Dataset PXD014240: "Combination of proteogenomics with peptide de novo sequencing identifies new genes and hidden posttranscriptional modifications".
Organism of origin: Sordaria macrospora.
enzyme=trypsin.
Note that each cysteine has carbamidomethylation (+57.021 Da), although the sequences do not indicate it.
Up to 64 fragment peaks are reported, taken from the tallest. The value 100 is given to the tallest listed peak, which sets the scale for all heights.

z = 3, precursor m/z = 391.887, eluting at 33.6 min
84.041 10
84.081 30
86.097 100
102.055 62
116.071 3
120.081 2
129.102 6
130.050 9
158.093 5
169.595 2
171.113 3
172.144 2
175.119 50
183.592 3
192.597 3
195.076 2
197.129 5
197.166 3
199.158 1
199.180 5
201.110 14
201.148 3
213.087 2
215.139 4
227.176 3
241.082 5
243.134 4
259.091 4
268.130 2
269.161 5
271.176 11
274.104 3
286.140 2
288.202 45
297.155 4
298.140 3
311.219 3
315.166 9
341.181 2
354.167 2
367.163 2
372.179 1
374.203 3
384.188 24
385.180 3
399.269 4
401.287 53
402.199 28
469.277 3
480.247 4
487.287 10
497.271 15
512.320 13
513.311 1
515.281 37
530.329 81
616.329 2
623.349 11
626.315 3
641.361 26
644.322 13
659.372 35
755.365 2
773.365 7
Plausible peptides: {"KADSLEEIIR": "near certain"}
PTMs: none; Molecular formula: C50H88N14O18; Explained intensity: 86%; Cleavages seen: 7 of 9; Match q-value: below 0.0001; Protein match: U2 small nuclear ribonucleoprotein A' (SMACR_04749, A0A8S9A161); Taxon: Sordaria macrospora
Peak annotations:
84.041 10 unassigned
84.081 30 imm(K-17)
86.097 100 imm(L/I)
102.055 62 imm(E)
116.071 3 unassigned
120.081 2 unassigned
129.102 6 unassigned
130.050 9 unassigned
158.093 5 y1-17
169.595 2 unassigned
171.113 3 unassigned
172.144 2 a2
175.119 50 y1
183.592 3 unassigned
192.597 3 b4-18(2+)
195.076 2 unassigned
197.129 5 unassigned
197.166 3 unassigned
199.158 1 unassigned
199.180 5 int. II-28
201.110 14 unassigned
201.148 3 y3(2+)
213.087 2 unassigned
215.139 4 int. LE-28
227.176 3 int. II
241.082 5 int. EE-18
243.134 4 int. LE
259.091 4 int. EE
268.130 2 unassigned
269.161 5 unassigned
271.176 11 y2-17
274.104 3 int. ADS
286.140 2 unassigned
288.202 45 y2
297.155 4 b3-18
298.140 3 b3-17
311.219 3 unassigned
315.166 9 b3
341.181 2 unassigned
354.167 2 int. LEE-18
367.163 2 unassigned
372.179 1 int. LEE
374.203 3 a4
384.188 24 b4-18
385.180 3 unassigned
399.269 4 unassigned
401.287 53 y3
402.199 28 b4
469.277 3 unassigned
480.247 4 unassigned
487.287 10 a5
497.271 15 b5-18
512.320 13 y4-18
513.311 1 unassigned
515.281 37 b5
530.329 81 y4
616.329 2 a6
623.349 11 unassigned
626.315 3 b6-18
641.361 26 y5-18
644.322 13 b6
659.372 35 y5
755.365 2 unassigned
773.365 7 b7